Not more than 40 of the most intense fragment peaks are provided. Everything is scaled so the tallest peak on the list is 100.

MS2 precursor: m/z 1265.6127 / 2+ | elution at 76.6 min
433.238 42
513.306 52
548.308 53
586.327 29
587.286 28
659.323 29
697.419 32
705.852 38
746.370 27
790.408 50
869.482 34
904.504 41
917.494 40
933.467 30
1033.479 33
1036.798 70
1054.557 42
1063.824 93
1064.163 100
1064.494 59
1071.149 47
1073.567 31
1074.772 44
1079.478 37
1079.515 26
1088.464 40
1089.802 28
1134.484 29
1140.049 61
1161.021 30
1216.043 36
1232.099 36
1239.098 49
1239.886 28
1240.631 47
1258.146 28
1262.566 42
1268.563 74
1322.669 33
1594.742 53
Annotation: y4 (513.306), y7 (869.482), y9 (1054.557), y12++ (705.852), b5 (548.308), b9 (1033.479), y18-H2O++ (1064.494), b11-H2O (1262.566)
Hits:
1) SLLAYSDPWSC[Carbamidomethyl]PVGQQLDPIQR 65%

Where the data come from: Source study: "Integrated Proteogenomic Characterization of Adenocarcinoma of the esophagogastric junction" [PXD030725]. Organism of origin: Homo sapiens. Recorded for this sample: material: esophagogastric junction tissue. enzyme=trypsin. MS/MS acquired on autoflex.